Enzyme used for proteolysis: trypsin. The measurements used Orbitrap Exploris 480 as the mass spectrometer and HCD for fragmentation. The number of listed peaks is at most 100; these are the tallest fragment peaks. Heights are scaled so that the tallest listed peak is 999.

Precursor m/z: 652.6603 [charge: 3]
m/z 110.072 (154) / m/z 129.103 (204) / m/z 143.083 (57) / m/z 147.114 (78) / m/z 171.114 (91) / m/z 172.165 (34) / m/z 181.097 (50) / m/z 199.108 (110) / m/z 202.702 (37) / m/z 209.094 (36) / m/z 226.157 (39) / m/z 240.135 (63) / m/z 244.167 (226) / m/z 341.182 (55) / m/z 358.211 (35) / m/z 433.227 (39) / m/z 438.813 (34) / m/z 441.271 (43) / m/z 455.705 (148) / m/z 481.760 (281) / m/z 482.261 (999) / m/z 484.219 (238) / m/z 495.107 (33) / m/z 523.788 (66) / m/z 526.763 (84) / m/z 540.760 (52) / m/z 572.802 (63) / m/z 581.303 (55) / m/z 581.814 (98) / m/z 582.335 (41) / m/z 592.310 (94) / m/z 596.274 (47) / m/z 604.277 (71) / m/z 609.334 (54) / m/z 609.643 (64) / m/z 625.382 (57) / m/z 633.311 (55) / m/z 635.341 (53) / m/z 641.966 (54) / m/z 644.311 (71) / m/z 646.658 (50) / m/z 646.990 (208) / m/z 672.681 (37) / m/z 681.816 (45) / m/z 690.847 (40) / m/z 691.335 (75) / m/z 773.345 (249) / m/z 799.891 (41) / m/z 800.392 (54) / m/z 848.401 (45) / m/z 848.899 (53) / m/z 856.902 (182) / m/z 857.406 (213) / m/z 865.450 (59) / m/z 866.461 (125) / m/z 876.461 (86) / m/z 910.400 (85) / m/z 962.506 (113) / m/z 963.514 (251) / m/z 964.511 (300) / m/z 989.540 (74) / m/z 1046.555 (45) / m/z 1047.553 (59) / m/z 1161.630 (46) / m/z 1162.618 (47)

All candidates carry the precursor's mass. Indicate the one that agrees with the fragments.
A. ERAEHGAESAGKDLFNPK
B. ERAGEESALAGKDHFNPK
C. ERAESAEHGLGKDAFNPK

C - ERAESAEHGLGKDAFNPK. Per candidate, the matched b and y ions number 8 for A, 6 for B and 19 for C.

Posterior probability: 0.99
Annotation:
m/z 110.072: immonium H
m/z 129.103: y(1)-H2O
m/z 147.114: y(1)
m/z 226.157: y(2)-H2O
m/z 244.167: y(2)
m/z 341.182: y(3)-NH3
m/z 358.211: y(3)
m/z 455.705: b(8)^2+
m/z 484.219: b(9)^2+
m/z 523.788: y(10)^2+
m/z 540.760: b(10)^2+
m/z 592.310: y(11)^2+
m/z 609.643: y(17)^3+
m/z 633.311: b(12)^2+
m/z 644.311: b(6)
m/z 646.658: p-H2O^3+
m/z 646.990: p-NH3^3+
m/z 681.816: b(13)-H2O^2+
m/z 691.335: y(6)
m/z 773.345: b(7)
m/z 799.891: b(15)^2+
m/z 800.392: y(15)^2+
m/z 848.401: b(16)-NH3^2+
m/z 848.899: b(16)-NH3^2+ isotope
m/z 856.902: b(16)^2+
m/z 857.406: b(16)^2+ isotope
m/z 876.461: y(8)
m/z 910.400: b(8)
m/z 989.540: y(9)
m/z 1046.555: y(10)
Probably co-isolated: AAPTPPADAAPAPR (2+), giving b(2) 143.083, b(3) 240.135, y(6) 582.335, y(9) 865.450, y(10) 962.506